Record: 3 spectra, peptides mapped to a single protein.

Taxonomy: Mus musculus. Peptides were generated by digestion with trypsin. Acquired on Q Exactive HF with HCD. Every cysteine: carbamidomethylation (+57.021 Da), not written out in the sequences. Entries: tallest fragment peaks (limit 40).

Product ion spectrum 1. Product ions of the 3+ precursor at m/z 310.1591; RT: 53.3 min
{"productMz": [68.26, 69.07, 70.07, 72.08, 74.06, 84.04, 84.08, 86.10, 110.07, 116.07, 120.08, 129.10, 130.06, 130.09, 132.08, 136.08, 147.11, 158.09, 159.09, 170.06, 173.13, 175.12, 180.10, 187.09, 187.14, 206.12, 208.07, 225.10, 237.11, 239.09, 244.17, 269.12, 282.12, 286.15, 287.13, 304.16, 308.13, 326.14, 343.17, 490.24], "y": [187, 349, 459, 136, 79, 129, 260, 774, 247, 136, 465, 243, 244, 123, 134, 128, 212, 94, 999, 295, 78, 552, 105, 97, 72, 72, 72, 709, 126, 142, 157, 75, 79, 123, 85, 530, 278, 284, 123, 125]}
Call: SHTIWER
P(correct): 0.99
Peaks accounted for: 175.12 (y1), 304.16 (y2), 490.24 (y3), 225.10 (b2), 326.14 (b3), 158.09 (y1-NH3), 286.15 (y2-H2O), 287.13 (y2-NH3), 237.11 (y3-NH3++), 308.13 (b3-H2O), 74.06 (imm T), 84.04 (imm E-H2O), 86.10 (imm L/I), 110.07 (imm H), 159.09 (imm W)

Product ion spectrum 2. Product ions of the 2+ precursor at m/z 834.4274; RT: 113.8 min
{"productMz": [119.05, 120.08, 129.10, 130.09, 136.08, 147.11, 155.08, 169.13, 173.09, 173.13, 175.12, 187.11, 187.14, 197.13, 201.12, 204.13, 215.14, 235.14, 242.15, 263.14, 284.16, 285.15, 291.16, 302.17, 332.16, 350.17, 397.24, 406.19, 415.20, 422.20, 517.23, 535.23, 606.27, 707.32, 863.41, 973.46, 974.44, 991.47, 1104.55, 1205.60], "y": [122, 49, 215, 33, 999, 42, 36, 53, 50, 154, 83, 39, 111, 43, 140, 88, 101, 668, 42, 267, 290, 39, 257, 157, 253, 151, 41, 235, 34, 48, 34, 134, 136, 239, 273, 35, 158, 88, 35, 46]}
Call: YVSLTIQGVTAEDSGK
P(correct): 0.99
Peaks accounted for: 147.11 (y1), 204.13 (y2), 291.16 (y3), 406.19 (y4), 535.23 (y5), 606.27 (y6), 707.32 (y7), 863.41 (y9), 991.47 (y10), 1104.55 (y11), 1205.60 (y12), 263.14 (b2), 350.17 (b3), 129.10 (y1-H2O), 130.09 (y1-NH3), 187.11 (y2-NH3), 517.23 (y5-H2O), 973.46 (y10-H2O), 974.44 (y10-NH3), 332.16 (b3-H2O), 235.14 (a2), 155.08 (int. TA-H2O), 173.09 (int. TA), 173.13 (int. SL-CO), 187.14 (int. LT-CO), 197.13 (int. LT-H2O), 201.12 (int. SL), 215.14 (int. LT), 242.15 (int. IQ), 284.16 (int. SLT-H2O), 285.15 (int. QGV), 302.17 (int. SLT), 136.08 (imm Y)

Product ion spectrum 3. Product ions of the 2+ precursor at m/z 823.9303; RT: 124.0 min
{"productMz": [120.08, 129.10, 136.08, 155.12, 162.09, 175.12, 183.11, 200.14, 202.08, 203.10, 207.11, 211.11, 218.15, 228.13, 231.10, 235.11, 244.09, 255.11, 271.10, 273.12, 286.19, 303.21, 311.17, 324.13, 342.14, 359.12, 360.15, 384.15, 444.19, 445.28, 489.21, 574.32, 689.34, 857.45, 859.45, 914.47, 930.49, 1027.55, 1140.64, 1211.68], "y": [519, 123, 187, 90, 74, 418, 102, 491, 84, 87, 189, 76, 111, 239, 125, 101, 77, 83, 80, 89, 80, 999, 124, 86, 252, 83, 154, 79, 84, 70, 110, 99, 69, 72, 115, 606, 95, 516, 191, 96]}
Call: FSGGSAIIGYYLDKR
P(correct): 0.99
Peaks accounted for: 175.12 (y1), 303.21 (y2), 857.45 (y6), 914.47 (y7), 1027.55 (y8), 1140.64 (y9), 1211.68 (y10), 235.11 (b2), 286.19 (y2-NH3), 489.21 (b6-H2O), 207.11 (a2), 202.08 (int. SGG), 273.12 (int. GGSA), 384.15 (int. GYY), 120.08 (imm F), 136.08 (imm Y)
Looks chimeric with: NLTEEMAGLDENIAK/2 at m/z 824.40, with 218.15 (y2), 228.13 (b2), 574.32 (y5), 689.34 (y6), 859.45 (y8), 930.49 (y9)

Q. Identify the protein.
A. Myomesin 2 (Myom2, Q14BI5).

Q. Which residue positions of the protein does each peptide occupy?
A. SHTIWER (162-168), FSGGSAIIGYYLDKR (736-750), YVSLTIQGVTAEDSGK (1400-1415).

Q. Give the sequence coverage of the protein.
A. Covered residues: 38/1463 (3%).